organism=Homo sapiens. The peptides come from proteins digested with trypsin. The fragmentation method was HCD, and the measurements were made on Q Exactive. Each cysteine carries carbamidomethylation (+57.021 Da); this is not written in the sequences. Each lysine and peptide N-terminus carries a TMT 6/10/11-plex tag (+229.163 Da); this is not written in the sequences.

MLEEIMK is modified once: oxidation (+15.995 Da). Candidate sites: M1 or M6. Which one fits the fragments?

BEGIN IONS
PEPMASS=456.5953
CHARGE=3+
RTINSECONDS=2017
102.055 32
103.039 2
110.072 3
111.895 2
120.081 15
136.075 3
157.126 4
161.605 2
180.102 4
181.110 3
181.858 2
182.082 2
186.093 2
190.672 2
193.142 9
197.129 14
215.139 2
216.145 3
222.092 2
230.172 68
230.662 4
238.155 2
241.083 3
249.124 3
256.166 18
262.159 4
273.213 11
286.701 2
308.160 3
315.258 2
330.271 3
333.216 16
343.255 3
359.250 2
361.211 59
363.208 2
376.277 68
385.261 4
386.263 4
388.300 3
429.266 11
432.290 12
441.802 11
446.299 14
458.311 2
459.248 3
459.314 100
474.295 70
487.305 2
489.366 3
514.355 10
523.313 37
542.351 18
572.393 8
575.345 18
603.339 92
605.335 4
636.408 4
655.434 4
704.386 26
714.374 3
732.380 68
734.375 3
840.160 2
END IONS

The signal assigned to b2 at 474.295, b3 at 603.339 and b4 at 732.380 is compatible with M6 and not with M1. It is on M6, making the peptide MLEEIM(+15.99)K.

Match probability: 0.99
Peak identities:
- 459.314: y2-CH4SO
- 603.339: b3
- 474.295: b2
- 230.172: whole tag
- 376.277: y1
- 732.380: b4
- 361.211: b1
- 523.313: y2
- 102.055: imm E
- 704.386: a4
- 575.345: a3
- 333.216: a1
- 446.299: a2
- 262.159: y2++
- 714.374: b4-H2O
- 359.250: y1-NH3